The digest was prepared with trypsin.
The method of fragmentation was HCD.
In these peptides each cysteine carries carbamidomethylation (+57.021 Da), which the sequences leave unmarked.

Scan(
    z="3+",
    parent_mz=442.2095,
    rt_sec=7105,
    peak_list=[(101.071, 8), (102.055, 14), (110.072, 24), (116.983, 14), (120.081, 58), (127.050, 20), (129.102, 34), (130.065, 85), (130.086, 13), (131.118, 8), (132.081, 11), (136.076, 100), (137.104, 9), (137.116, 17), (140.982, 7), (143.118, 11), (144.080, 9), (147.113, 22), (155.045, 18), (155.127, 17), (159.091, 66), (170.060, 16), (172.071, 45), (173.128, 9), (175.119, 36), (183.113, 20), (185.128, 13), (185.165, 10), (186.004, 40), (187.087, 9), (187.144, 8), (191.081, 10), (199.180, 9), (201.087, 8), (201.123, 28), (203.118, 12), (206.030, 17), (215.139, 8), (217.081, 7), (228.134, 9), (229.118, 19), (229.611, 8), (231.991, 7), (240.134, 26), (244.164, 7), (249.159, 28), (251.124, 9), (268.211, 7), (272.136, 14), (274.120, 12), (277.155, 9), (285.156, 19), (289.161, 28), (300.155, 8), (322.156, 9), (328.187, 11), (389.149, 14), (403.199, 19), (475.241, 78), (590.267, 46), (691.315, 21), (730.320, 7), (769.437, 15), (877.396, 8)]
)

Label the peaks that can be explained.
Imm-Y (136.076); y3 (475.241); Imm-W (159.091); y4 (590.267); b2 (172.071); y1 (175.119); y2 (289.161); y5 (691.315); b3 (285.156); b2-NH3 (155.045); y2-NH3 (272.136); y6 (877.396); y3-NH3^2 (229.611)

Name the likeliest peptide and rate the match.
GNLYWTDWNR
Probability: 99%